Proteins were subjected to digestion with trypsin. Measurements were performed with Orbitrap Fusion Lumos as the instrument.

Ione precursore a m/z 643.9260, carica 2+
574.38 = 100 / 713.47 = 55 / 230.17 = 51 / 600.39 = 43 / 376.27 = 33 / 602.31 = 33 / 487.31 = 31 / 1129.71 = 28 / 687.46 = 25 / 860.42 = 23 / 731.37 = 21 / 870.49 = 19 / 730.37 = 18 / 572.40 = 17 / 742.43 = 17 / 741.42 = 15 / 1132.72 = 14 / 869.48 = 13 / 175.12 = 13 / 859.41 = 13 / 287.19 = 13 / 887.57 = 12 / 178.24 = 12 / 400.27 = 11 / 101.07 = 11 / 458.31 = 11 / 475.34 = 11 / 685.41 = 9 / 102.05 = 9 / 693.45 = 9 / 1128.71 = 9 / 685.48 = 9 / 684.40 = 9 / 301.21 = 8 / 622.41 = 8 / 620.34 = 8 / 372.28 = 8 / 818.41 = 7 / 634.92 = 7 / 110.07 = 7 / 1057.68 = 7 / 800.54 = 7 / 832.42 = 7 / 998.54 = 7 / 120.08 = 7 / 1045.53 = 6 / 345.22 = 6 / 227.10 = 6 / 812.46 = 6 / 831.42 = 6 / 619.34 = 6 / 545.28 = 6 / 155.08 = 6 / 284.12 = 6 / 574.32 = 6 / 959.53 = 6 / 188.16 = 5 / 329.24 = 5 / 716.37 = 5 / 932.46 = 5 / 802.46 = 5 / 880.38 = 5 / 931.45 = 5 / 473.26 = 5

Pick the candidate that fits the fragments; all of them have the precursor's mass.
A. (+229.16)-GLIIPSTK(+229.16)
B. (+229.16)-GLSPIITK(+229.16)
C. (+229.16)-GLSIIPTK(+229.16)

Answer: C, (+229.16)-GLSIIPTK(+229.16).

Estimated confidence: 99%
Labelled peaks:
574.38	y3+
713.47	b5+
230.17	tag ion
600.39	b4+
376.27	y1+
487.31	b3+
687.46	y4+
572.40	a4+
287.19	b1+
887.57	y6+
400.27	b2+
685.48	a5+
372.28	a2+
634.92	precursor-H2O++
800.54	y5+